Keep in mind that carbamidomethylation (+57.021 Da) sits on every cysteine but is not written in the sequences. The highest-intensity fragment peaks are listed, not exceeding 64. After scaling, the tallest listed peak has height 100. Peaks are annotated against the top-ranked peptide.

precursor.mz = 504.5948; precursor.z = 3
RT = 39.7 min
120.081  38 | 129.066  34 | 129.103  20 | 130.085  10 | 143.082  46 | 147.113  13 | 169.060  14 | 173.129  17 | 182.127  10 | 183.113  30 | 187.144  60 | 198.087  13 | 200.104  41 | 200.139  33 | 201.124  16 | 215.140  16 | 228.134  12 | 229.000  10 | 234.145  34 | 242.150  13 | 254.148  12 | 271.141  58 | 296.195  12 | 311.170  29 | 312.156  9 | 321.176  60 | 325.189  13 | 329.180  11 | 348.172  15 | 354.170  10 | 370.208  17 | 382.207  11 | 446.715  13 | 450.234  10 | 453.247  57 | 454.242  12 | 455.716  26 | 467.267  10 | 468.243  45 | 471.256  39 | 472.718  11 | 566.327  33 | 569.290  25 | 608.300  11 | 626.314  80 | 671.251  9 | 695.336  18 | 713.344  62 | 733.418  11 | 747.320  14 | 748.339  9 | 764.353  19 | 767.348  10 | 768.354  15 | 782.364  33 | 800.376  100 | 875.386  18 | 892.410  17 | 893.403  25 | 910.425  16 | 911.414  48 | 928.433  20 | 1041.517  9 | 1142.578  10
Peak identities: 147.113 (y1); 234.145 (y2); 321.176 (y3); 468.243 (y4); 569.290 (y5); 626.314 (y6); 713.344 (y7); 800.376 (y8); 928.433 (y9); 1041.517 (y10); 1142.578 (y11); 143.082 (b2); 271.141 (b3); 370.208 (b4); 471.256 (b5); 129.103 (y1-H2O); 130.085 (y1-NH3); 450.234 (y4-H2O); 608.300 (y6-H2O); 695.336 (y7-H2O); 348.172 (y7-H2O++); 782.364 (y8-H2O); 910.425 (y9-H2O); 911.414 (y9-NH3); 455.716 (y9-H2O++); 453.247 (b5-H2O); 566.327 (b6-H2O); 173.129 (int(VT-CO)); 183.113 (int(VT-H2O)); 187.144 (int(TI-CO)); 200.104 (int(AQ)); 200.139 (int(QV-CO)); 201.124 (int(VT)); 215.140 (int(TI)); 228.134 (int(QV)); 242.150 (int(IQ)); 311.170 (int(QVT-H2O)); 329.180 (int(QVT)); 120.081 (imm. F)
Peptide call: AAQVTIQSSGTFSSK
Confidence: 99%
Alternative assignments: none close
PTMs: none; Chemical formula: C64H106N18O24; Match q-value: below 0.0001; Measured neutral mass: 1510.763 Da; Residues whose order the peaks leave open: none

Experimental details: The sample is from Homo sapiens. Experimental condition: material: L-PRF conditioned medium; extract: conditioned medium, 3 kDa ultrafiltration. Digest: trypsin. Measured on LTQ Orbitrap Elite (HCD).